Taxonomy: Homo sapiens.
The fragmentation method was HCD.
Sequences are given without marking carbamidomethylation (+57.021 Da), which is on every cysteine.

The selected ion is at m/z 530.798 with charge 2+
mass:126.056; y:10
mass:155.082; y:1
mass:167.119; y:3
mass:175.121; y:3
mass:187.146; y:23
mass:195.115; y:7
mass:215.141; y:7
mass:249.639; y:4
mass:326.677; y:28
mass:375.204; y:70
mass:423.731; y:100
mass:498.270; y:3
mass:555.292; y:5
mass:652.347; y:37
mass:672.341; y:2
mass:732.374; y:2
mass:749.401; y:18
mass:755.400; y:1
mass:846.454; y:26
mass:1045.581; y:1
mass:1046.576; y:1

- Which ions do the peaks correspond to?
  423.731  y8^2
375.204  y7^2
652.347  y6
326.677  y6^2
846.454  y8
187.146  a2
749.401  y7
215.141  b2
195.115  int(PP)
555.292  y5
167.119  int(PP-CO)
498.270  y4
175.121  y1
732.374  y7-NH3
155.082  int(PG)

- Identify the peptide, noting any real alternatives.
  TLPPPGPPER
Confidence in the match: 0.99

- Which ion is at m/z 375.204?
  The ion y7^2 accounts for m/z 375.204: the last 7 residues (PPGPPER), charge 2+.

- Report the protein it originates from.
  FK506-binding protein-like (FKBPL, Q9UIM3), residues 242 to 251.